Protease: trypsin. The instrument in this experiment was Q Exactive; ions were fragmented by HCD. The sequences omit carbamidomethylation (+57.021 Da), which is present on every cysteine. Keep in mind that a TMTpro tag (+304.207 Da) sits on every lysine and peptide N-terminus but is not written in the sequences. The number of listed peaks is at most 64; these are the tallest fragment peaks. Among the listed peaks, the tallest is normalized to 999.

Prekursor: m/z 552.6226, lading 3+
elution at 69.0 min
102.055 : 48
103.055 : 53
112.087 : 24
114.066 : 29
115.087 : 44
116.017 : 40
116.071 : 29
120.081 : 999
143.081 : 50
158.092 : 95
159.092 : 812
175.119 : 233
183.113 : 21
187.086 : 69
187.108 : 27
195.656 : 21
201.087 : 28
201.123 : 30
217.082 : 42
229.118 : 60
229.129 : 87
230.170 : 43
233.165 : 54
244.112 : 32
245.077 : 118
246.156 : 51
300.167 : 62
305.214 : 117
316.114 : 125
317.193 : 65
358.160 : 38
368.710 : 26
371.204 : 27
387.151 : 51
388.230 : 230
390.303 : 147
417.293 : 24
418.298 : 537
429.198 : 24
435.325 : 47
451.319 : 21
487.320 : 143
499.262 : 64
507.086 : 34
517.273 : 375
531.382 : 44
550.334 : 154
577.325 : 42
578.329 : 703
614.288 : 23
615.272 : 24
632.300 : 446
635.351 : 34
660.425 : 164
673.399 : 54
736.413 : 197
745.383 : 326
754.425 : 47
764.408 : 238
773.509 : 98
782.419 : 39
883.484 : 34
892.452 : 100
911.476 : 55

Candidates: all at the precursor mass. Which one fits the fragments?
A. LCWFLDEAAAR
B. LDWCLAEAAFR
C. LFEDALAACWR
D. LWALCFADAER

A - LCWFLDEAAAR. Series b and y, matched ions: 12 for A, 2 for B, 2 for C and 2 for D.

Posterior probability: 99%
Labelled peaks:
102.055	imm E
112.087	imm R-NH3
115.087	int AA-CO
120.081	imm F
143.081	int AA
158.092	y1-NH3
159.092	imm W
175.119	y1
201.087	int EA
201.123	int LD-CO
217.082	int DE-CO
229.118	int LD
229.129	y2-NH3
245.077	int DE
246.156	y2
300.167	y3-NH3
305.214	tag ion
316.114	int DEA
317.193	y3
358.160	int LDE
371.204	y4-NH3
387.151	int DEAA
388.230	y4
390.303	a1
418.298	b1
429.198	int LDEA
499.262	y5-H2O
517.273	y5
550.334	a2
578.329	b2
614.288	y6-H2O
615.272	y6-NH3
632.300	y6
736.413	a3
745.383	y7
764.408	b3
883.484	a4
892.452	y8
911.476	b4